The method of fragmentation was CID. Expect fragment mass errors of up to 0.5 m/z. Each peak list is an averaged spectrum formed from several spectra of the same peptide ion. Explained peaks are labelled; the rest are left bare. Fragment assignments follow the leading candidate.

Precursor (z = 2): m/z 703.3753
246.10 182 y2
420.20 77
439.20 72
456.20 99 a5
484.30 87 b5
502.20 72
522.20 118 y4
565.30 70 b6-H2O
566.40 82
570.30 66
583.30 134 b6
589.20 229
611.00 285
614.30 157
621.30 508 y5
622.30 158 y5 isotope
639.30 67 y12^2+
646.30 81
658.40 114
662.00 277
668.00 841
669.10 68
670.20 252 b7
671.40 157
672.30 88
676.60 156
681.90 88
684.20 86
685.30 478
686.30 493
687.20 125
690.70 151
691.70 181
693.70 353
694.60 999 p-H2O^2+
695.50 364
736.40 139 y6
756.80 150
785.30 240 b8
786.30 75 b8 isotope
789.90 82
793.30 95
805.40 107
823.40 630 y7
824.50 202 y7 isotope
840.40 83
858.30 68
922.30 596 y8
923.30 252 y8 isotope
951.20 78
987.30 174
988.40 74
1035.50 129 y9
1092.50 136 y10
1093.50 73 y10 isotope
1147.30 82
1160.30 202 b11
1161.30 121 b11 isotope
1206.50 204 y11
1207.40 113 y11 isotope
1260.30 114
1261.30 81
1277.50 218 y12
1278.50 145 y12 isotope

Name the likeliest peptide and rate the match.
#1 KANGLVSDVFEAR [0.99]

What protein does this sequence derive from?
Amidophosphoribosyltransferase (purF, P0AG16), residues 47 to 59.